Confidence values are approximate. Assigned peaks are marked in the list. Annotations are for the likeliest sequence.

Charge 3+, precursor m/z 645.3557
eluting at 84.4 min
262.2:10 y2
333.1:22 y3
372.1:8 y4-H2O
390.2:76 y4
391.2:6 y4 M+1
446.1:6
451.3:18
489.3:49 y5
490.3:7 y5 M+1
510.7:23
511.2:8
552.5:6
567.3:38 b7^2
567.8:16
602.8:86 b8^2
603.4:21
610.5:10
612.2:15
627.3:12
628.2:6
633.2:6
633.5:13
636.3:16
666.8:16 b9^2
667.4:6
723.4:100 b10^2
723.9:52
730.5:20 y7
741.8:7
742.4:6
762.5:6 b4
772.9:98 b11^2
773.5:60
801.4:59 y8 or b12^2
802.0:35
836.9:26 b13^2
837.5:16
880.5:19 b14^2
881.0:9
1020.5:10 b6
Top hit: [TMTpro]-DLTQEELAQLVGASR (firm, 99%)
Modifications: a TMTpro tag on the N-terminus
Calculated mass: 1933.0441 Da
Precursor mass error: +0.6 ppm
Bonds covered: 10 of 14
Neutral mass: 1933.045 Da
Residues whose order the peaks leave open: D1-Q4

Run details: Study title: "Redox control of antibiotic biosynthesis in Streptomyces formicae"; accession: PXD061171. The sample under study is from Streptomyces formicae. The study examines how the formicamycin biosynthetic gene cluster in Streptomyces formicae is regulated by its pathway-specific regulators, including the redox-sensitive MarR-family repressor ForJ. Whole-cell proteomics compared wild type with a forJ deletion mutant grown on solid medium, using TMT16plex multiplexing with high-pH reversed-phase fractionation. Experimental condition: material: whole-cell biomass; medium: SFM agar; time: 5 days growth. The sample was digested using trypsin. The instrument in this experiment was Orbitrap Eclipse; ions were fragmented by CID. Expect fragment mass errors of up to 0.5 m/z.